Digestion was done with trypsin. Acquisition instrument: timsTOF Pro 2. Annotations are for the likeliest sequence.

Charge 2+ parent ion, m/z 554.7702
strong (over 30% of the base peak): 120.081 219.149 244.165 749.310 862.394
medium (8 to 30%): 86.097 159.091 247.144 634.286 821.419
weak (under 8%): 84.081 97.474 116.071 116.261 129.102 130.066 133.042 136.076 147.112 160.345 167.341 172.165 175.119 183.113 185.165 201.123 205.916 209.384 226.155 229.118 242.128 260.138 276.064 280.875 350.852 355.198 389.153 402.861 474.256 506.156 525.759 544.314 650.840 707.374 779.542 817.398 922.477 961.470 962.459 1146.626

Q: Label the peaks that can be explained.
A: 147.112 -> y1 +K | 244.165 -> y2 +P | 474.256 -> y4 +TE | 634.286 -> y5 +C(cam) | 749.310 -> y6 +D | 862.394 -> y7 +I | 961.470 -> y8 +V | 247.144 -> b2 +FV | 129.102 -> y1-H2O | 226.155 -> y2-H2O | 355.198 -> y3-H2O | 229.118 -> y4-NH3 2+ | 219.149 -> a2 | 276.064 -> int DC(cam) | 506.156 -> int DC(cam)TE | 84.081 -> immonium K-NH3 | 86.097 -> immonium L/I | 120.081 -> immonium F | 133.042 -> immonium C(cam)

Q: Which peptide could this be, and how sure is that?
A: FVIDC(cam)TEPK
Confidence: 0.99

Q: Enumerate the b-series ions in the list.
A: b2.

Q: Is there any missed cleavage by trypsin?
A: None present.